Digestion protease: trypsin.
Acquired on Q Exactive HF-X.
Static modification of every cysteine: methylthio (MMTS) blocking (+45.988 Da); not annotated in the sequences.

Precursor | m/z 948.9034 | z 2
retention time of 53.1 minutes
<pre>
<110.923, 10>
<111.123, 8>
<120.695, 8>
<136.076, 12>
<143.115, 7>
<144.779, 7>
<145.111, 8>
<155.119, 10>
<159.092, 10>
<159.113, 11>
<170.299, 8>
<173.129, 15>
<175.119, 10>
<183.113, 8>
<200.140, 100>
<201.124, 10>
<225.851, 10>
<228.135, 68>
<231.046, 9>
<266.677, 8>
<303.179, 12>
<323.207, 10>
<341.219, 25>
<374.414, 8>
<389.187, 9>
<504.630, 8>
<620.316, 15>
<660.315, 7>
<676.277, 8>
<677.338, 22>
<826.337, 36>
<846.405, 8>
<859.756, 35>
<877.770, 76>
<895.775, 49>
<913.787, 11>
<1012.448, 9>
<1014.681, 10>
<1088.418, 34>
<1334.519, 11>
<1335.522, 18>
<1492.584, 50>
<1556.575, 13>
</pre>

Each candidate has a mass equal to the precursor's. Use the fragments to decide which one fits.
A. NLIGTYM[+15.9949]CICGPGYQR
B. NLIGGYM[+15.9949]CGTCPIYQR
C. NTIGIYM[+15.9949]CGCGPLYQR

Selected: A, NLIGTYM[+15.9949]CICGPGYQR. Compare the matched b and y ions: 9 for A, 5 for B and 3 for C.

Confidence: 0.99
What each peak is:
  175.119 y1
  303.179 y2
  620.316 y5
  677.338 y6
  826.337 y7
  1088.418 y9
  1556.575 y13
  228.135 b2
  341.219 b3
  660.315 y6-NH3
  1334.519 y11-CH4SO
  1492.584 y13-CH4SO
  323.207 b3-H2O
  200.140 a2
  136.076 immonium Y